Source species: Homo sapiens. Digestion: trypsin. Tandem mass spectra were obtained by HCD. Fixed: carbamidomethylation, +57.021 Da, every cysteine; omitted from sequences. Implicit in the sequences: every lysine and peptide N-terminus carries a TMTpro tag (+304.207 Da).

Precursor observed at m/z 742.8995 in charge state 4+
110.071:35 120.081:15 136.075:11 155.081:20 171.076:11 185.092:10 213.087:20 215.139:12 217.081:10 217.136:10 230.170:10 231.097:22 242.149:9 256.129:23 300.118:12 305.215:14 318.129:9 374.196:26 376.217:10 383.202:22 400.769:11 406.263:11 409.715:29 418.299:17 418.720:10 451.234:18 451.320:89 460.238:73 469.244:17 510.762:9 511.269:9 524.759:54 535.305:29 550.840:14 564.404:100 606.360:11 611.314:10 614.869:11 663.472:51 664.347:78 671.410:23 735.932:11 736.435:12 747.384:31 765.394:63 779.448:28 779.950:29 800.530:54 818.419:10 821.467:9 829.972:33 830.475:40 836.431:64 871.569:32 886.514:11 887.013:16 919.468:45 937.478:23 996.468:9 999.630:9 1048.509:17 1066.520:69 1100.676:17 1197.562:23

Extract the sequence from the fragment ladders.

The neutral mass of the precursor (m/z 742.8995, 4+) is 2967.569 Da.

y ladder, starting at 19.018 for water plus a proton, read from the C-terminus:
y1 451.320: +432.302 = K(+304.21)
y2 564.404: +113.084 = L/I
y3 663.472: +99.068 = V
y4 800.530: +137.058 = H
y5 871.569: +71.039 = A
y6 999.630: +128.061 = Q
y7 1100.676: +101.046 = T
Last y ion to MH+: 1867.90 = an unresolved gap

With a proton (1.007) as the starting point, the b ladder from the N-terminus reads:
b1 406.263: +405.256 = T with the terminal +304.21
b2 535.305: +129.042 = E
b3 664.347: +129.042 = E
b4 765.394: +101.047 = T
b5 836.431: +71.037 = A
b6 937.478: +101.047 = T
b7 1066.520: +129.042 = E
b8 1197.562: +131.042 = M

Across the two ladders, b 1197.562 to the complement of y 1100.676: 671.35 = an unresolved gap

These steps get as far as TEETATEM[671.35 Da]TQAHVLK, leaving the gaps open. L is written for L/I.

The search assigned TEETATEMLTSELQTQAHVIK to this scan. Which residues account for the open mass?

Gap 671.35 -> LTSELQ (671.349)
Its calculated mass is 2967.572 Da, and the precursor gives 2967.569.

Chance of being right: 99%
Explained peaks:
y1 451.320
y2 564.404
y3 663.472
y4 800.530
y4^2 400.769
y5 871.569
y6 999.630
y7 1100.676
y7^2 550.840
y8^2 614.869
y9^2 671.410
y10^2 735.932
y11^2 779.448
y12^2 829.972
y13^2 886.514
b1 406.263
b2 535.305
b3 664.347
b4 765.394
b5 836.431
b6 937.478
b7 1066.520
b8 1197.562
y8-NH3^2 606.360
y12-NH3^2 821.467
b4-H2O 747.384
b5-H2O 818.419
b6-H2O 919.468
b7-H2O 1048.509
ET-H2O internal 213.087
LT internal 215.139
SE internal 217.081
ET internal 231.097
LQ internal 242.149
TSE-H2O internal 300.118
TSE internal 318.129
imm(H) 110.071
whole tag 305.215
y10^2 iso1 736.435
y11^2 iso1 779.950
y12^2 iso1 830.475
y13^2 iso1 887.013